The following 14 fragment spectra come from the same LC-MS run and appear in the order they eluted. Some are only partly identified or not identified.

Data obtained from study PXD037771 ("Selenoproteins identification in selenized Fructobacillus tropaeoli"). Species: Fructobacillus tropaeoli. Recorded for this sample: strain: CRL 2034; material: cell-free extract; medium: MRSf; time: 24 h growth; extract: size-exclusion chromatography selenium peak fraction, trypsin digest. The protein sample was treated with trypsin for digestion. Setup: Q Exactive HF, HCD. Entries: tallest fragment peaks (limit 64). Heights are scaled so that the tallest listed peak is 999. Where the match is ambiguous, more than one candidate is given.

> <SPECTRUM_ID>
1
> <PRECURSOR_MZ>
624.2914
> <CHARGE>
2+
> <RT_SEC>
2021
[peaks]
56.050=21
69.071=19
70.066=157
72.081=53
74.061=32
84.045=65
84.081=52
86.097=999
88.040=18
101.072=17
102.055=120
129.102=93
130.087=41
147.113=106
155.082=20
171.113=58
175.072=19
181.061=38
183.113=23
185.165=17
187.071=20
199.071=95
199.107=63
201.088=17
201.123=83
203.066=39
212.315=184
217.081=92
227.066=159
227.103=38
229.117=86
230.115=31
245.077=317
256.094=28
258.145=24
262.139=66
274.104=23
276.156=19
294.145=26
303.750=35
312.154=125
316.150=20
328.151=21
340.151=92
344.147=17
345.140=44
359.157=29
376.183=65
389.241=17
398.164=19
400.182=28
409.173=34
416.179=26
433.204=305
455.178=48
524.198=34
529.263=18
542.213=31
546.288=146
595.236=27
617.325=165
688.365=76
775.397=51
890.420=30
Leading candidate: EDIDSAALGNDK (99%)
Order taken from the database: E1-D2
Assigned peaks: 147.113 (y1), 262.139 (y2), 376.183 (y3), 433.204 (y4), 546.288 (y5), 617.325 (y6), 688.365 (y7), 775.397 (y8), 890.420 (y9), 245.077 (b2), 129.102 (y1-H2O), 130.087 (y1-NH3), 359.157 (y3-NH3), 416.179 (y4-NH3), 529.263 (y5-NH3), 227.066 (b2-H2O), 340.151 (b3-H2O), 455.178 (b4-H2O), 542.213 (b5-H2O), 102.055 (a1), 217.081 (a2), 171.113 (internal LG), 175.072 (internal DS-CO), 201.123 (internal DI-CO), 203.066 (internal DS), 229.117 (internal DI), 230.115 (internal SAA), 256.094 (internal DSA-H2O), 274.104 (internal DSA), 316.150 (internal IDS), 344.147 (internal DID), 345.140 (internal DSAA), 400.182 (internal LGND), 84.045 (immonium E-H2O), 84.081 (immonium K-NH3), 86.097 (immonium L/I), 88.040 (immonium D)

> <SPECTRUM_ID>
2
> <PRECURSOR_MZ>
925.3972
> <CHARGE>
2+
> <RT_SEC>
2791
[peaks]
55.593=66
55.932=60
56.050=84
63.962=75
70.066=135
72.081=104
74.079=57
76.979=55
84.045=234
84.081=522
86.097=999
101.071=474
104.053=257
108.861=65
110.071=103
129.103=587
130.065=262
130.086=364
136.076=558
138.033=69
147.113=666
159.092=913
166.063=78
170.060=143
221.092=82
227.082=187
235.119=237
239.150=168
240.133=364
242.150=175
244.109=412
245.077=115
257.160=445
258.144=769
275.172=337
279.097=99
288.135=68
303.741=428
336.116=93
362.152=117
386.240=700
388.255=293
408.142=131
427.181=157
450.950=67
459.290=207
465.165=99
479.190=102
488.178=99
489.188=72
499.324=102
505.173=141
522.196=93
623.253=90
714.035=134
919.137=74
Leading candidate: WGYDEPHEDMMALQK (90%)
Source protein: Large-conductance mechanosensitive channel (mscL1, A0A3F3H0S4) | Order taken from the database: W1-G2, Y3-D4, E5-M11
Assigned peaks: 147.113 (y1), 275.172 (y2), 388.255 (y3), 459.290 (y4), 244.109 (b2), 522.196 (b4), 129.103 (y1-H2O), 130.086 (y1-NH3), 257.160 (y2-H2O), 258.144 (y2-NH3), 221.092 (internal GY), 235.119 (internal PH), 242.150 (internal LQ), 245.077 (internal DE), 279.097 (internal YD), 336.116 (internal GYD), 408.142 (internal YDE), 479.190 (internal DEPH), 70.066 (immonium P), 84.045 (immonium E-H2O), 84.081 (immonium K-NH3), 86.097 (immonium L/I), 101.071 (immonium Q), 104.053 (immonium M), 110.071 (immonium H), 136.076 (immonium Y), 159.092 (immonium W)

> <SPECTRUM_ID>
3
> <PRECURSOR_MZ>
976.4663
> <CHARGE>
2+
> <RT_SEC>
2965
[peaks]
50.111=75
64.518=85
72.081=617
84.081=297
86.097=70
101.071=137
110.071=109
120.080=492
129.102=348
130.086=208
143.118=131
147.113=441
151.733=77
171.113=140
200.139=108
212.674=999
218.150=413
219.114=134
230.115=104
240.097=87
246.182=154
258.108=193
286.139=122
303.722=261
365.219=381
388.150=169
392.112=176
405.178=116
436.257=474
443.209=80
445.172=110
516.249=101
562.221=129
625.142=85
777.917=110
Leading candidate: AVDEM(ox)VHQSFDAAVAFAK (90%)
Source protein: D-lactate dehydrogenase (FTRO_0060350, A0A3F3HFV6) | Order taken from the database: A1-V2, E4-M5, V6-V14
Assigned peaks: 147.113 (y1), 218.150 (y2), 365.219 (y3), 436.257 (y4), 171.113 (b2), 286.139 (b3), 562.221 (b5), 129.102 (y1-H2O), 130.086 (y1-NH3), 200.139 (y2-H2O), 143.118 (a2), 219.114 (internal AF), 258.108 (internal DAA), 392.112 (internal DEM(ox)), 405.178 (internal FDAA), 72.081 (immonium V), 84.081 (immonium K-NH3), 101.071 (immonium Q), 110.071 (immonium H), 120.080 (immonium F)

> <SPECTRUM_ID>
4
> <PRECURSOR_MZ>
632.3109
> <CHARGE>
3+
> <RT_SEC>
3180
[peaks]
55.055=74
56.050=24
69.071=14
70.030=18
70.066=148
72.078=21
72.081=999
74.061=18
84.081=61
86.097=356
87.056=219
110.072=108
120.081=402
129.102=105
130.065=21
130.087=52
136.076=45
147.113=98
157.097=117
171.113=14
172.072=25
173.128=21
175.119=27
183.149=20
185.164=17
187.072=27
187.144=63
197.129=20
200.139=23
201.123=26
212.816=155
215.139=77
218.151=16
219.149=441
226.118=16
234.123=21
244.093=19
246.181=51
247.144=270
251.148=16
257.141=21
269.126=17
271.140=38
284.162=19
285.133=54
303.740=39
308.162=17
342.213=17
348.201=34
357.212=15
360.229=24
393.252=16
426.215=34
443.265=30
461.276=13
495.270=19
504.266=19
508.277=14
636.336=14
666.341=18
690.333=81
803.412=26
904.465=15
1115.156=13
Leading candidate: VGNPLHFPSM(ox)YQDFVK (90%)
Source protein: 2-dehydropantoate 2-reductase (FTRO_0070590, A0A3F3H0X3) | Order taken from the database: V1-G2, P4-Y11
Assigned peaks: 147.113 (y1), 74.061 (y1^2+), 246.181 (y2), 393.252 (y3), 197.129 (y3^2+), 508.277 (y4), 636.336 (y5), 157.097 (b2), 271.140 (b3), 130.087 (y1-NH3), 129.102 (a2), 172.072 (internal GN), 244.093 (internal QD), 251.148 (internal LH), 257.141 (internal HF-CO), 269.126 (internal GNP), 285.133 (internal HF), 348.201 (internal PLH), 495.270 (internal PLHF), 70.066 (immonium P), 72.081 (immonium V), 84.081 (immonium K-NH3), 86.097 (immonium L/I), 87.056 (immonium N), 110.072 (immonium H), 120.081 (immonium F), 136.076 (immonium Y)
Likely also present: FVITLGEEEVK, 2+, precursor 632.35. Ions: 247.144 (b2), 360.229 (b3), 461.276 (b4), 504.266 (y4), 690.333 (y6), 803.412 (y7), 904.465 (y8)

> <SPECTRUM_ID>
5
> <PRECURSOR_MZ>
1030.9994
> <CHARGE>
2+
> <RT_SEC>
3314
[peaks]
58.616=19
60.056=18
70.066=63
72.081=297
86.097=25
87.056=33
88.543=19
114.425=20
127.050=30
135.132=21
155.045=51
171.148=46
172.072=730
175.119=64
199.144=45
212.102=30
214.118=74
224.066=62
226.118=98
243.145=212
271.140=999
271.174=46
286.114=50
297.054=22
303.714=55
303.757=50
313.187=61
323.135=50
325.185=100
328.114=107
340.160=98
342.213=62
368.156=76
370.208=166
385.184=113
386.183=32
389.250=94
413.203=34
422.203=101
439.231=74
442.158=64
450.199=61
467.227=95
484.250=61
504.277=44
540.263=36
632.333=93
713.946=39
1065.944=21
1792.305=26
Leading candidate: GNVVNPDDIVNEYGADTLR (90%)
Source protein: Leucine--tRNA ligase (leuS, A0ABN9YPF6) | Order taken from the database: G1-N2, P6-Y13, G14-A15, T17-L18
Assigned peaks: 175.119 (y1), 389.250 (y3), 504.277 (y4), 632.333 (y6), 172.072 (b2), 271.140 (b3), 370.208 (b4), 484.250 (b5), 271.174 (y2-NH3), 155.045 (b2-NH3), 467.227 (b5-NH3), 243.145 (a3), 342.213 (a4), 171.148 (internal VV-CO), 199.144 (internal VV), 212.102 (internal NP), 214.118 (internal NV), 313.187 (internal NVV), 328.114 (internal PDD), 442.158 (internal NPDD), 540.263 (internal PDDIV), 70.066 (immonium P), 72.081 (immonium V), 86.097 (immonium L/I), 87.056 (immonium N)

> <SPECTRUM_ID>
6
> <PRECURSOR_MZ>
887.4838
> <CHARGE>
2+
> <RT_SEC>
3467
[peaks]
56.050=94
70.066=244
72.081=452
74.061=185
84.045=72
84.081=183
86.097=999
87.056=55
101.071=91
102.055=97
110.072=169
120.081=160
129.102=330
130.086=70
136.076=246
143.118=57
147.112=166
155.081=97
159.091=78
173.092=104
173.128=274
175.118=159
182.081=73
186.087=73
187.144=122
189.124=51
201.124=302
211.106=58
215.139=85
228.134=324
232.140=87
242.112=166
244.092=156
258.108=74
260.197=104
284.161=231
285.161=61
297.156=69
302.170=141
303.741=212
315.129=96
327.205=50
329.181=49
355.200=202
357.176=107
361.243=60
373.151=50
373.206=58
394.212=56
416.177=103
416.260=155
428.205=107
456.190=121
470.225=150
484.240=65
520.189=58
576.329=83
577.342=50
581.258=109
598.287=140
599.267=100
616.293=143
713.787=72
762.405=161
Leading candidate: SLTANEIVALGENTTLK (99%)
Source protein: Amino acid transporter (FTRO_0060320, A0A3F3H294) | Order taken from the database: S1-L2, N5-E6, I7-L10, G11-E12, N13-T14
Assigned peaks: 147.112 (y1), 260.197 (y2), 361.243 (y3), 576.329 (y5), 762.405 (y7), 201.124 (b2), 302.170 (b3), 373.206 (b4), 616.293 (b6), 129.102 (y1-H2O), 130.086 (y1-NH3), 284.161 (b3-H2O), 355.200 (b4-H2O), 470.225 (b5-NH3), 598.287 (b6-H2O), 599.267 (b6-NH3), 173.128 (a2), 155.081 (internal TA-H2O), 173.092 (internal TA), 186.087 (internal AN), 187.144 (internal LT-CO), 215.139 (internal LT), 244.092 (internal NE), 315.129 (internal ANE), 357.176 (internal NEI), 416.177 (internal TANE), 72.081 (immonium V), 74.061 (immonium T), 84.045 (immonium E-H2O), 84.081 (immonium K-NH3), 86.097 (immonium L/I), 87.056 (immonium N), 102.055 (immonium E)

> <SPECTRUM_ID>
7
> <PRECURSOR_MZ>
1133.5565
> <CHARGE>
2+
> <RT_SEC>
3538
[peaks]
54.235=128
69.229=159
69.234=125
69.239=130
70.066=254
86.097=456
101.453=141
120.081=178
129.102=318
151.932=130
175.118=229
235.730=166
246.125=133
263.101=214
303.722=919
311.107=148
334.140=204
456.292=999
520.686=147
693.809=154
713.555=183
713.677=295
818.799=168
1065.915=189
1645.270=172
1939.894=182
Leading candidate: FDATETGISVAGQVDGFDPALR (60%); or something unlisted (40%)
Assigned peaks: 175.118 (y1), 456.292 (y4), 263.101 (b2), 334.140 (b3), 70.066 (immonium P), 86.097 (immonium L/I), 120.081 (immonium F)

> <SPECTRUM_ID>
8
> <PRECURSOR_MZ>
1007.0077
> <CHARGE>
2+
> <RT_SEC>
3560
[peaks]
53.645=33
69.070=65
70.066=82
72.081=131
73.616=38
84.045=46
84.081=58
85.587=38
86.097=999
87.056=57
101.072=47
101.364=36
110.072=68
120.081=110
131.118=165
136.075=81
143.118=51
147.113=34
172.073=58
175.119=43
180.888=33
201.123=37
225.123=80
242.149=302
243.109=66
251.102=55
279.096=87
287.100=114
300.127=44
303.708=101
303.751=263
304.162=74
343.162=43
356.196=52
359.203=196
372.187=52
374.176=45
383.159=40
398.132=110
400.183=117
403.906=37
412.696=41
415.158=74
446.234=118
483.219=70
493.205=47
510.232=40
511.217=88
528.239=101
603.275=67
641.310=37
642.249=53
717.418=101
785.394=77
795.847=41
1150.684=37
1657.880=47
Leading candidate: IQNGDIMEILTGPNASPSR (90%)
Source protein: GTP diphosphokinase (R53137_KAKDMLNK_00145, A0ABM9MMD2) | Order taken from the database: I1-Q2, N3-D5, I6-T11, G12-A15, P17-S18
Assigned peaks: 175.119 (y1), 359.203 (y3), 446.234 (y4), 785.394 (y8), 242.149 (b2), 528.239 (b5), 225.123 (b2-NH3), 510.232 (b5-H2O), 511.217 (b5-NH3), 172.073 (internal NG), 243.109 (internal QN), 287.100 (internal NGD), 300.127 (internal QNG), 343.162 (internal ASPS), 374.176 (internal IME), 400.183 (internal NGDI), 415.158 (internal QNGD), 70.066 (immonium P), 84.045 (immonium E-H2O), 86.097 (immonium L/I), 87.056 (immonium N), 101.072 (immonium Q)

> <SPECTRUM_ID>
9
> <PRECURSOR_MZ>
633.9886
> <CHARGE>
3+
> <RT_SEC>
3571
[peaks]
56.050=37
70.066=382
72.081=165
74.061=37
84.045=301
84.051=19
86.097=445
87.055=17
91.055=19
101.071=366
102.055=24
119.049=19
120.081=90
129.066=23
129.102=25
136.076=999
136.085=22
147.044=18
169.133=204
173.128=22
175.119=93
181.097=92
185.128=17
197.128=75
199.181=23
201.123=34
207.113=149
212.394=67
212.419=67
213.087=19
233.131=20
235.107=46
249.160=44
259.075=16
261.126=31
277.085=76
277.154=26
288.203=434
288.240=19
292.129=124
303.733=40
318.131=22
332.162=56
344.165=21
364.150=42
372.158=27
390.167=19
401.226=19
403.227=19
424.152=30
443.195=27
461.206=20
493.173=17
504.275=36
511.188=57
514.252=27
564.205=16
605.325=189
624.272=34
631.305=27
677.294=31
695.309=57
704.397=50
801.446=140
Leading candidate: SFEM(ox)IALYQPVTTDLR (99%)
Source protein: Phosphate-specific transport system accessory protein PhoU (FTRO_0013590, A0A3F3H1B1) | Order taken from the database: S1-F2, L7-Q9
Assigned peaks: 175.119 (y1), 288.203 (y2), 403.227 (y3), 504.275 (y4), 605.325 (y5), 704.397 (y6), 801.446 (y7), 401.226 (y7^2+), 235.107 (b2), 364.150 (b3), 511.188 (b4), 624.272 (b5), 695.309 (b6), 493.173 (b4-H2O), 631.305 (b6-CH4SO), 677.294 (b6-H2O), 207.113 (a2), 169.133 (internal PV-CO), 173.128 (internal VT-CO), 185.128 (internal IA), 197.128 (internal PV), 201.123 (internal VT), 233.131 (internal M(ox)I-CO), 249.160 (internal LY-CO), 259.075 (internal EM(ox)-H2O), 261.126 (internal M(ox)I), 277.085 (internal EM(ox)), 277.154 (internal LY), 292.129 (internal YQ), 318.131 (internal TTD), 332.162 (internal M(ox)IA), 372.158 (internal EM(ox)I-H2O), 390.167 (internal EM(ox)I), 424.152 (internal FEM(ox)), 461.206 (internal EM(ox)IA), 514.252 (internal PVTTD), 70.066 (immonium P), 72.081 (immonium V), 74.061 (immonium T), 84.045 (immonium E-H2O), 86.097 (immonium L/I), 101.071 (immonium Q), 102.055 (immonium E), 120.081 (immonium F), 136.076 (immonium Y)

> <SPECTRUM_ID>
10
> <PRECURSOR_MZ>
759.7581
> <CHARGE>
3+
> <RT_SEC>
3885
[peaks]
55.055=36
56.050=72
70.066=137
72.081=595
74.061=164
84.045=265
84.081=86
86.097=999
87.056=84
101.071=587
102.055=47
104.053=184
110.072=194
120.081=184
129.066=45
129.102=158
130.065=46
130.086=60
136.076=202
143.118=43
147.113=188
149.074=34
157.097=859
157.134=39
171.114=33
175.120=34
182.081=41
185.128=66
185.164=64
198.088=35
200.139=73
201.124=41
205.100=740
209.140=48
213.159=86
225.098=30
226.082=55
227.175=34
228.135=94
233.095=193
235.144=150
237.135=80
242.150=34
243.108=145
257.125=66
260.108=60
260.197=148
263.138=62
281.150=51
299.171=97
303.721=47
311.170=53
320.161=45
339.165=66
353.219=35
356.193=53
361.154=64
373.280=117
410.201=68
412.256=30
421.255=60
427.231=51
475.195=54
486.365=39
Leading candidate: TMQNIAIVHVDVENNLLLLK (90%)
Source protein: Large ribosomal subunit protein uL3 (rplC, A0A3F3H460) | Order taken from the database: T1-M2, I5-L16
Assigned peaks: 147.113 (y1), 74.061 (y1^2+), 260.197 (y2), 373.280 (y3), 486.365 (y4), 233.095 (b2), 361.154 (b3), 475.195 (b4), 129.102 (y1-H2O), 130.086 (y1-NH3), 205.100 (a2), 157.134 (internal IA-CO), 185.128 (internal IA), 185.164 (internal IV-CO), 200.139 (internal NI-CO), 209.140 (internal VH-CO), 213.159 (internal IV), 227.175 (internal LL), 228.135 (internal NI), 237.135 (internal VH), 243.108 (internal QN), 260.108 (internal MQ), 299.171 (internal NIA), 356.193 (internal QNI), 412.256 (internal NIAI), 421.255 (internal AIVH), 427.231 (internal QNIA), 72.081 (immonium V), 84.045 (immonium E-H2O), 84.081 (immonium K-NH3), 86.097 (immonium L/I), 87.056 (immonium N), 101.071 (immonium Q), 102.055 (immonium E), 104.053 (immonium M), 110.072 (immonium H)

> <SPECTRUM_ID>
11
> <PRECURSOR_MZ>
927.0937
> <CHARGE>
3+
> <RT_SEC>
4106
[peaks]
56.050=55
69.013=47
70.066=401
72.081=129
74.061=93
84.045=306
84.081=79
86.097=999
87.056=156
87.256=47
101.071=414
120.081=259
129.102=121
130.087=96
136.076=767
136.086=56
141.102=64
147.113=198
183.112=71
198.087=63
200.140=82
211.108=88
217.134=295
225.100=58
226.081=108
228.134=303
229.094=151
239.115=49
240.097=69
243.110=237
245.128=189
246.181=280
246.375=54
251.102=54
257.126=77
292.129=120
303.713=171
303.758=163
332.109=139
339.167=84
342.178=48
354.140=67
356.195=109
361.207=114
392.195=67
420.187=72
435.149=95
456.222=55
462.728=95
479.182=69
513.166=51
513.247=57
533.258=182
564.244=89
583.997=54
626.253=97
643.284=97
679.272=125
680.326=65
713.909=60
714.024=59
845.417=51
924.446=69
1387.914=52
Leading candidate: LNNNGFFTDDYQQNLAPFFGDDVK (90%)
Source protein: Periplasmic component/domain (HisJ) (R53137_KAKDMLNK_01014, A0ABM9MWG8) | Order taken from the database: L1-N2, F6-A16, P17-F18, G20-D21
Assigned peaks: 147.113 (y1), 74.061 (y1^2+), 246.181 (y2), 361.207 (y3), 533.258 (y5), 680.326 (y6), 924.446 (y8), 462.728 (y8^2+), 228.134 (b2), 342.178 (b3), 456.222 (b4), 513.247 (b5), 129.102 (y1-H2O), 130.087 (y1-NH3), 211.108 (b2-NH3), 643.284 (b6-NH3), 200.140 (a2), 217.134 (internal PF-CO), 229.094 (internal NN), 243.110 (internal QN), 245.128 (internal PF), 257.126 (internal QQ), 292.129 (internal YQ), 332.109 (internal TDD), 356.195 (internal QNL), 392.195 (internal PFF), 420.187 (internal YQQ), 435.149 (internal FGDD), 564.244 (internal PFFGD), 679.272 (internal PFFGDD), 70.066 (immonium P), 72.081 (immonium V), 84.045 (immonium Q-NH3), 84.081 (immonium K-NH3), 86.097 (immonium L/I), 87.056 (immonium N), 101.071 (immonium Q), 120.081 (immonium F), 136.076 (immonium Y)

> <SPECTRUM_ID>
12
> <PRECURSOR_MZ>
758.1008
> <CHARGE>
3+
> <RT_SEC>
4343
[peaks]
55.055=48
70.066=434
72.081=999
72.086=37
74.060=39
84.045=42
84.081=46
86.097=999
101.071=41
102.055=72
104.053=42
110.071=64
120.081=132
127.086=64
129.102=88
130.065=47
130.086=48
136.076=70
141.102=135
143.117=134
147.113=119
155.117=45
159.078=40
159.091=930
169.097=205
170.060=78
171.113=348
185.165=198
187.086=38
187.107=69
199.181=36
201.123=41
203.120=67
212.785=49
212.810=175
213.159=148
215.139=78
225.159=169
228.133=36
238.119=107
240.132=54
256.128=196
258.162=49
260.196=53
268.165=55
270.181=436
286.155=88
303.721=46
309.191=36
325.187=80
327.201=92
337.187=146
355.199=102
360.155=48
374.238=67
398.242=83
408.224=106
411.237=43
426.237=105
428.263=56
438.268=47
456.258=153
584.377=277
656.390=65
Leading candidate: GLVWPASVAPFDVHLVPINLK (90%)
Source protein: Proline--tRNA ligase (proS, A0ABM9MRV8) | Order taken from the database: G1-L2, P5-V16, P17-I18
Assigned peaks: 147.113 (y1), 74.060 (y1^2+), 260.196 (y2), 374.238 (y3), 584.377 (y5), 171.113 (b2), 270.181 (b3), 456.258 (b4), 129.102 (y1-H2O), 130.086 (y1-NH3), 143.117 (a2), 428.263 (a4), 141.102 (internal PA-CO), 169.097 (internal PA), 185.165 (internal LV-CO), 187.107 (internal SV), 213.159 (internal LV), 228.133 (internal IN), 238.119 (internal PAS-H2O), 256.128 (internal PAS), 258.162 (internal VW-CO), 268.165 (internal VAP), 286.155 (internal VW), 325.187 (internal PIN), 355.199 (internal PASV), 360.155 (internal PFD), 426.237 (internal PASVA), 438.268 (internal PINL), 70.066 (immonium P), 72.081 (immonium V), 84.081 (immonium K-NH3), 86.097 (immonium L/I), 110.071 (immonium H), 120.081 (immonium F), 159.091 (immonium W)

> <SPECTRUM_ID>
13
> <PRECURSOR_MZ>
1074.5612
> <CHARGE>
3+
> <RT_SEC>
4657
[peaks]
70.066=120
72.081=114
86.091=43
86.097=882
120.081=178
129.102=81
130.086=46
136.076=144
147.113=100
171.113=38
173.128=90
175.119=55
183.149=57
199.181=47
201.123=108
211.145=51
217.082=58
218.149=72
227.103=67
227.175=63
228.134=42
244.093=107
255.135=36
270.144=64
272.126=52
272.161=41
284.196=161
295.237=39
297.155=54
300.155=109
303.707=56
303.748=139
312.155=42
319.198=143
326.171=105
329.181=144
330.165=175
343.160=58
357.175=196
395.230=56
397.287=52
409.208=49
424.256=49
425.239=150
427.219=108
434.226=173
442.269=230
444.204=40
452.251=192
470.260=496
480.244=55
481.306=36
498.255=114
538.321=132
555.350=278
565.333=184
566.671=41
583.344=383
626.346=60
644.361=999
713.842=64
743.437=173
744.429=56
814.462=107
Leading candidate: GEGLLIPEPAYGSYFASLSLADGVAVPIDTAK (90%)
Order taken from the database: G1-G3, P7-V24, P27-I28
Assigned peaks: 147.113 (y1), 218.149 (y2), 319.198 (y3), 434.226 (y4), 644.361 (y6), 743.437 (y7), 814.462 (y8), 244.093 (b3), 357.175 (b4), 470.260 (b5), 583.344 (b6), 129.102 (y1-H2O), 130.086 (y1-NH3), 201.123 (y2-NH3), 626.346 (y6-H2O), 452.251 (b5-H2O), 565.333 (b6-H2O), 329.181 (a4), 442.269 (a5), 555.350 (a6), 171.113 (internal GL), 183.149 (internal IP-CO), 199.181 (internal LL-CO), 211.145 (internal IP), 217.082 (internal DT), 227.103 (internal PE), 227.175 (internal LL), 228.134 (internal GVA), 272.126 (internal DGV), 272.161 (internal ASL), 284.196 (internal GLL), 300.155 (internal EGL), 312.155 (internal IDT-H2O), 326.171 (internal PID), 330.165 (internal IDT), 343.160 (internal ADGV), 425.239 (internal VPID), 427.219 (internal PIDT), 498.255 (internal PIDTA), 70.066 (immonium P), 72.081 (immonium V), 86.097 (immonium L/I), 120.081 (immonium F), 136.076 (immonium Y)

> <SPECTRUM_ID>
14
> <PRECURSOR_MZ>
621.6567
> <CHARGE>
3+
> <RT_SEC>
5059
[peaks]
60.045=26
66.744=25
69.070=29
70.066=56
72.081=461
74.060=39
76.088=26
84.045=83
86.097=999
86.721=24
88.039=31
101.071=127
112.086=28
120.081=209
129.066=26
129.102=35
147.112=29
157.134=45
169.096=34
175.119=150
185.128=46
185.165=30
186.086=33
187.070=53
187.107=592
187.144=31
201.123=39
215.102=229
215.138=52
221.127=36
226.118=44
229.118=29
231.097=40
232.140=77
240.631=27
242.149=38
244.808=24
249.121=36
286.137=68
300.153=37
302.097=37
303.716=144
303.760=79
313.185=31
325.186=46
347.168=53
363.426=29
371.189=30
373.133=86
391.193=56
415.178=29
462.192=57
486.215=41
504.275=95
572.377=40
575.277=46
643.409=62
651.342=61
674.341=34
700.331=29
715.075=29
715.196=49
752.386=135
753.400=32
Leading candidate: DVADADLAQVITFLTDR (90%)
Source protein: Glycine--tRNA ligase beta subunit (glyS, A0A3F3GXN6) | Order taken from the database: D1-V2, D4-I11, T15-D16
Assigned peaks: 175.119 (y1), 391.193 (y3), 504.275 (y4), 651.342 (y5), 752.386 (y6), 215.102 (b2), 286.137 (b3), 88.039 (a1), 187.107 (a2), 157.134 (internal LA-CO), 185.128 (internal LA), 187.070 (internal AD), 187.144 (internal IT-CO), 201.123 (internal DL-CO), 215.138 (internal IT), 221.127 (internal TF-CO), 229.118 (internal DL), 249.121 (internal TF), 300.153 (internal ADL), 302.097 (internal DAD), 313.185 (internal LAQ), 371.189 (internal ADLA), 373.133 (internal ADAD), 415.178 (internal DADL), 72.081 (immonium V), 74.060 (immonium T), 84.045 (immonium Q-NH3), 86.097 (immonium L/I), 101.071 (immonium Q), 112.086 (immonium R-NH3), 120.081 (immonium F)